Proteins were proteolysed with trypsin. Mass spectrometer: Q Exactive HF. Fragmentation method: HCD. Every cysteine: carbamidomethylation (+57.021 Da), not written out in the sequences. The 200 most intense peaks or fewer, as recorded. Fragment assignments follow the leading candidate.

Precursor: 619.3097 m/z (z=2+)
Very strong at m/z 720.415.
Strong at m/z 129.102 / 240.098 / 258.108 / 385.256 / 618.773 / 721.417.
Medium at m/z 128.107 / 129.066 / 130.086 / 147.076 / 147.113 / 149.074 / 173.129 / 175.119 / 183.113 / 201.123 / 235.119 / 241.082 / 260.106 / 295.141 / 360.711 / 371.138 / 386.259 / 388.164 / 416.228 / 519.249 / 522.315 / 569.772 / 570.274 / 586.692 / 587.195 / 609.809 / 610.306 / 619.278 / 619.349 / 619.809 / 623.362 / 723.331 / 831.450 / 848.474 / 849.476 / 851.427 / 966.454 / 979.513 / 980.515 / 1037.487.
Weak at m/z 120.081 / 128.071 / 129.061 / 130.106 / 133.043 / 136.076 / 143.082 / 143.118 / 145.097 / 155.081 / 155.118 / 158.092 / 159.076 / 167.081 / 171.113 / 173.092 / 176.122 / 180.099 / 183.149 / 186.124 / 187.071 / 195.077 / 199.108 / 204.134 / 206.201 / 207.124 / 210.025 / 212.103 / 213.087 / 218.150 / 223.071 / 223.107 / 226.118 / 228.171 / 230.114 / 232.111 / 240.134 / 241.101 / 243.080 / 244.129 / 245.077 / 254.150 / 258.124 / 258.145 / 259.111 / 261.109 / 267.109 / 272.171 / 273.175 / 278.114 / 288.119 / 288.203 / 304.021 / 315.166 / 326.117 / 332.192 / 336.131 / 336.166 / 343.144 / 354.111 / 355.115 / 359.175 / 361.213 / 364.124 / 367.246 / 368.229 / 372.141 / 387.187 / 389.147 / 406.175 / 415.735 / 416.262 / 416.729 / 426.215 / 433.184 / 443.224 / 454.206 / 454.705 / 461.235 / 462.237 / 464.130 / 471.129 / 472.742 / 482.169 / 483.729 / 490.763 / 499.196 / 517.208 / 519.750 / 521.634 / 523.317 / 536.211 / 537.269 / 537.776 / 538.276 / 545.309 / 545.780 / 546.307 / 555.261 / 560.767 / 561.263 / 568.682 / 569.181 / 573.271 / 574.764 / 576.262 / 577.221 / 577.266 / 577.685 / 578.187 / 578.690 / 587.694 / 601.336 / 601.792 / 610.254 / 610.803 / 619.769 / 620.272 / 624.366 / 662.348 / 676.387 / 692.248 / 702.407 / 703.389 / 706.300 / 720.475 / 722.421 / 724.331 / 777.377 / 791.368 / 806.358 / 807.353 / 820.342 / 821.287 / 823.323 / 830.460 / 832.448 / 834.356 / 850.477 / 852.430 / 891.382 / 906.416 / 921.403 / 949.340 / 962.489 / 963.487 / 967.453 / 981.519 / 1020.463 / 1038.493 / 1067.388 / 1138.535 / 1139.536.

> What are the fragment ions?
147.113 y(1), 218.150 y(2), 332.192 y(3), 461.235 y(4), 576.262 y(5), 723.331 y(6), 851.427 y(7), 426.215 y(7)++, 966.454 y(8), 483.729 y(8)++, 1037.487 y(9), 519.249 y(9)++, 1138.535 y(10), 569.772 y(10)++, 201.123 b(2), 387.187 b(4), 258.145 b(5)++, 662.348 b(6), 777.377 b(7), 906.416 b(8), 1020.463 b(9), 129.102 y(1)-H2O, 130.086 y(1)-NH3, 315.166 y(3)-NH3, 443.224 y(4)-H2O, 706.300 y(6)-NH3, 560.767 y(10)-H2O++, 561.263 y(10)-NH3++, 183.113 b(2)-H2O, 254.150 b(3)-H2O, 173.129 a(2), 610.306 p-H2O++, 288.119 int. TAD, 462.237 int. ADKF, 120.081 immonium F, 130.106 y(1)-H2O iso1, 519.750 y(9)++ iso1, 570.274 y(10)++ iso1, 577.266 y(5) iso1, 610.803 p-H2O++ iso1, 724.331 y(6) iso1, 852.430 y(7) iso1, 967.453 y(8) iso1, 1038.493 y(9) iso1, 1139.536 y(10) iso1

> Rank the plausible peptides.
{"VTADKFDENAK": "99%"}

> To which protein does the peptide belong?
Phosphoglycerate kinase 1 (PGK1, P00558), residues 287 to 297.

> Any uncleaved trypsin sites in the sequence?
After K5; 1 in total.

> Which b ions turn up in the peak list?
b2, b4, b5, b6, b7, b8 and b9.

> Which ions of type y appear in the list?
y1, y2, y3, y4, y5, y6, y7, y8, y9 and y10.